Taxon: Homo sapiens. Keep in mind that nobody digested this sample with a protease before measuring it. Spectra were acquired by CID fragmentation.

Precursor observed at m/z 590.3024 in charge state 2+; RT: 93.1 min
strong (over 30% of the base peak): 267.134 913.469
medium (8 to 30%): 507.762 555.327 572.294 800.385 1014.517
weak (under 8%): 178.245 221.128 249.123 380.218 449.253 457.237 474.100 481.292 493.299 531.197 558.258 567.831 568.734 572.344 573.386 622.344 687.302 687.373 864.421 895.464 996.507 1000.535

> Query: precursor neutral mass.
1178.590 Da. Working: subtract the proton mass 1.00728 from the m/z, then multiply by 2.

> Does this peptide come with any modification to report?
No reportable modification.

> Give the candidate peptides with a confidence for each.
SPIMEELITF
Probability: 99%

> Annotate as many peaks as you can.
249.123: y2-H2O
267.134: y2
380.218: y3
493.299: y4
558.258: b5
622.344: y5
687.302: b6
800.385: b7
864.421: y7-H2O
895.464: b8-H2O
913.469: b8
996.507: b9-H2O
1014.517: b9

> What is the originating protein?
Cytochrome c oxidase subunit 2 (MT-CO2, P00403), residues 14 to 23.

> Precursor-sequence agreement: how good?
Calculated m/z: 590.3019; error: +0.8 ppm.

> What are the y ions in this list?
y2, y3, y4 and y5.